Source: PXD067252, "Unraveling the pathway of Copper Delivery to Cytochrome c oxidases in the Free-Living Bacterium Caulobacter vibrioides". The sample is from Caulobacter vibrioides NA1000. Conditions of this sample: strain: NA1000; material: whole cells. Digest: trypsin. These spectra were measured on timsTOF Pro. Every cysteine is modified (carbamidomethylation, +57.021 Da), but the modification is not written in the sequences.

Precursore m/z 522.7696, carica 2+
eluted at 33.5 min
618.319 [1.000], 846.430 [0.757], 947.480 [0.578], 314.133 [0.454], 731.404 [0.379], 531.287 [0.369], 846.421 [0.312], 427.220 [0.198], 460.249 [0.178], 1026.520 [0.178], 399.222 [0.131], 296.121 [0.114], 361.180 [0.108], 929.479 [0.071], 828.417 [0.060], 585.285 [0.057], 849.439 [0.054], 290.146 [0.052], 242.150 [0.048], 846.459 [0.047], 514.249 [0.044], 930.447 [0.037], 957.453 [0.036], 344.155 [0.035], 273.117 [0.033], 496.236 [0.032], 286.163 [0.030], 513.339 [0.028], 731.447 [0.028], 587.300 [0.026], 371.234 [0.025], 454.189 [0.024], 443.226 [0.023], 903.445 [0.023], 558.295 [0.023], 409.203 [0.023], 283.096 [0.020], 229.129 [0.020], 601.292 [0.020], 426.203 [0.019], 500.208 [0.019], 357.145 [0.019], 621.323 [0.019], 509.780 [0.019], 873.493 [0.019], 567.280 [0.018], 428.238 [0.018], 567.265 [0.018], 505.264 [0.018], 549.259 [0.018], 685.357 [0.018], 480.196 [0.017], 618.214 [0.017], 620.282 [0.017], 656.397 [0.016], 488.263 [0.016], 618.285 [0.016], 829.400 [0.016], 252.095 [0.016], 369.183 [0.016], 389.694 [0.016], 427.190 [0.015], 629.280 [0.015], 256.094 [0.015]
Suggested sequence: PTDLSAVADR
Probability: 99%
Elemental formula: C43H73N13O17
Precursor mass error: -0.1 ppm
Backbone bonds with an ion: 8 of 9
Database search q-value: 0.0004
Precursor neutral mass: 1043.525 Da
Peptide ends: one end was not made by the enzyme
Residues the ladder does not order: D9-R10
What each peak is: 290.146 (y2), 361.180 (y3), 460.249 (y4), 531.287 (y5), 618.319 (y6), 731.404 (y7), 846.430 (y8), 947.480 (y9), 314.133 (b3), 427.220 (b4), 514.249 (b5), 585.285 (b6), 273.117 (y2-NH3), 344.155 (y3-NH3), 443.226 (y4-NH3), 601.292 (y6-NH3), 828.417 (y8-H2O), 829.400 (y8-NH3), 930.447 (y9-NH3), 296.121 (b3-H2O), 409.203 (b4-H2O), 496.236 (b5-H2O), 567.280 (b6-H2O), 399.222 (a4), 242.150 (int(AVA))